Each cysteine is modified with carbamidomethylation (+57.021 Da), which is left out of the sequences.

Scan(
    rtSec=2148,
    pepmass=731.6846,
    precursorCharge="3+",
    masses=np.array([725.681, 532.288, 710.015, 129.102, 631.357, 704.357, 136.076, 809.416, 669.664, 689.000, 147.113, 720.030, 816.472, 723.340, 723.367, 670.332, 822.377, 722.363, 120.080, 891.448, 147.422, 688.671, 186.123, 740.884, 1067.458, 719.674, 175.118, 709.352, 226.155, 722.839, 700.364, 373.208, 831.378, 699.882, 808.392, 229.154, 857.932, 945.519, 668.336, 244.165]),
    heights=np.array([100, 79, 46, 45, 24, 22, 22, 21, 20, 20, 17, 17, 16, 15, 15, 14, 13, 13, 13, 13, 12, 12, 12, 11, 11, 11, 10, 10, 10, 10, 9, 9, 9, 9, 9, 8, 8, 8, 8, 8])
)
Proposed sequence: EGPEYHWSVYEGKVPYPR
Chance of being right: 90%
Chemical formula: C103H141N25O29
Theoretical neutral mass: 2192.0327 Da
Error: -0.3 ppm
Share of listed intensity explained: 53%
Bond coverage: 9 of 17
Observed mass: 2192.032 Da
Labelled peaks: Imm-Y = 136.076 | y1 = 175.118 | int GK = 186.123 | y4 = 532.288 | y5 = 631.357 | y16^3 = 669.664 | y17^3 = 688.671 | y17^3 isotope = 689.000 | prec-18^3 = 725.681 | y12^2 = 740.884 | y13^2 = 809.416 | y7 = 816.472 | b14-18^2 = 822.377 | b14^2 = 831.378 | y8 = 945.519 | b9-18 = 1067.458

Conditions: Sample details: run type: standard. Which fragmentation method? HCD. The peptides are synthetic standards.